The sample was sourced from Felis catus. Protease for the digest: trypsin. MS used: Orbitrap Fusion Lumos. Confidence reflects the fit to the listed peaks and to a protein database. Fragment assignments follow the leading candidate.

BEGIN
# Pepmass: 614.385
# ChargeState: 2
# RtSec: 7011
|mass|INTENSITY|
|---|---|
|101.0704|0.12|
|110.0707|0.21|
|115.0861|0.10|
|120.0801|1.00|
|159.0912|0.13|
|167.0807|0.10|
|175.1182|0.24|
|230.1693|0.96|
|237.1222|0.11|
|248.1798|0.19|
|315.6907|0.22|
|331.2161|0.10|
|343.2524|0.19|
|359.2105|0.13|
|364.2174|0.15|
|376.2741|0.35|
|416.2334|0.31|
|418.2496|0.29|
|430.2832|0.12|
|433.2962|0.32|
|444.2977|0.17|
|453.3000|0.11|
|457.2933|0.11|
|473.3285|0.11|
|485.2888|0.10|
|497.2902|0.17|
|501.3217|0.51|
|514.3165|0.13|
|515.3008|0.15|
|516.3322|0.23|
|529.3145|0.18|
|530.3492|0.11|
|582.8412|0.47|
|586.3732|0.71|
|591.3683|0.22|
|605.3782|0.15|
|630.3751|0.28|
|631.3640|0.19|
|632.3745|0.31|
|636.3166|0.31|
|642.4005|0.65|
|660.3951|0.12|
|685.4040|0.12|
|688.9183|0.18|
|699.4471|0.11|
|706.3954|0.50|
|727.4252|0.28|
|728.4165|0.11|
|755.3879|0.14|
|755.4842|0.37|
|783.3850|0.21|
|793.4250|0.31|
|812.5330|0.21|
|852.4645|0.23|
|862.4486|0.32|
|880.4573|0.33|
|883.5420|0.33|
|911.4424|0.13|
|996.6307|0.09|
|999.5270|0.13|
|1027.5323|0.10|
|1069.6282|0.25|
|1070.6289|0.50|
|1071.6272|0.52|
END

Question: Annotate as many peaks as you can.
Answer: immonium Q = 101.0704 | y1 = 175.1182 | whole tag = 230.1693 | b2 = 416.2334 | a3 = 501.3217 | b3 = 529.3145 | parent-H2O^2 = 605.3782 | b4 = 642.4005 | y6 = 699.4471 | b5 = 755.4842 | y7 = 812.5330 | b6 = 883.5420 | b7 = 996.6307

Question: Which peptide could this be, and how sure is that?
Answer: [+229.1629]-GELLLQLGR
P(correct): 99%

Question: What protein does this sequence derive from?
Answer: N-alpha-acetyltransferase 15, NatA auxiliary subunit (NAA15, A0ABI7VRR0), residues 231 to 239.